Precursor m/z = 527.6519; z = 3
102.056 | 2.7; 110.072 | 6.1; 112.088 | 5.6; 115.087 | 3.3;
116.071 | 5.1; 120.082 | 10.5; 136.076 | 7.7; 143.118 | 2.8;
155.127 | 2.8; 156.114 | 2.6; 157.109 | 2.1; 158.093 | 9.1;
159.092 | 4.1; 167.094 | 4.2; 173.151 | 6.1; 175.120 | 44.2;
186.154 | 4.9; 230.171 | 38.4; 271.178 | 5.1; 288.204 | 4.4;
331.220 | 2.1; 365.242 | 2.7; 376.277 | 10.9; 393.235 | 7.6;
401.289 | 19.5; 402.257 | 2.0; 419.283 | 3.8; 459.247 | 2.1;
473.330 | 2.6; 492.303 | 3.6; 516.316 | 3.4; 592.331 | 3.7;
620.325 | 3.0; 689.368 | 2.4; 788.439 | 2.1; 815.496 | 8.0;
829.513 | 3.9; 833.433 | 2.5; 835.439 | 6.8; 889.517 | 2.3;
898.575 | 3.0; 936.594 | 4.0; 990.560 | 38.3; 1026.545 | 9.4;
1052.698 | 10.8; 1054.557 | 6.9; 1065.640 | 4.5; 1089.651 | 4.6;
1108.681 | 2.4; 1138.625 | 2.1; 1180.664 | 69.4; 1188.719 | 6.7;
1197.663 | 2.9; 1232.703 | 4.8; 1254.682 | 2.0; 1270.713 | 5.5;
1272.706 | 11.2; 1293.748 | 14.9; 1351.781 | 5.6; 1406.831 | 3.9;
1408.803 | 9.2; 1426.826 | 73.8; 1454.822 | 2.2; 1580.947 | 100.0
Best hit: (tmt)-YVSK(tmt)EDLLR (confidence 99%)
Mods: a TMT 6/10/11-plex tag on the N-terminus and a TMT 6/10/11-plex tag on K4; Calculated monoisotopic mass: 1579.9339 Da; Precursor mass error: -0.0 ppm; Explained intensity: 55%; Neutral mass: 1579.934 Da; Order taken from the database: S3-K4
Fragment annotation: 102.056 -> imm. E | 112.088 -> imm. R-NH3 | 136.076 -> imm. Y | 157.109 -> y(1)-H2O | 158.093 -> y(1)-NH3 | 175.120 -> y(1) | 230.171 -> whole tag | 271.178 -> y(2)-NH3 | 288.204 -> y(2) | 365.242 -> a(1) | 393.235 -> b(1) | 401.289 -> y(3) | 492.303 -> b(2) | 516.316 -> y(4) | 689.368 -> int SK(tmt)ED | 936.594 -> b(4) | 1065.640 -> b(5) | 1089.651 -> y(7) | 1180.664 -> b(6) | 1188.719 -> y(8) | 1293.748 -> b(7) | 1406.831 -> b(8) | 1580.947 -> precursor

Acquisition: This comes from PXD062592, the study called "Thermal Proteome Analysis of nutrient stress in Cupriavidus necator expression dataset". Source organism: Cupriavidus necator H16. Recorded for this sample: strain: H16; material: cells. The digestion used trypsin. Instrument of acquisition: Q Exactive. Processing: isotope clusters collapsed and converted to charge 1; other peaks left as measured.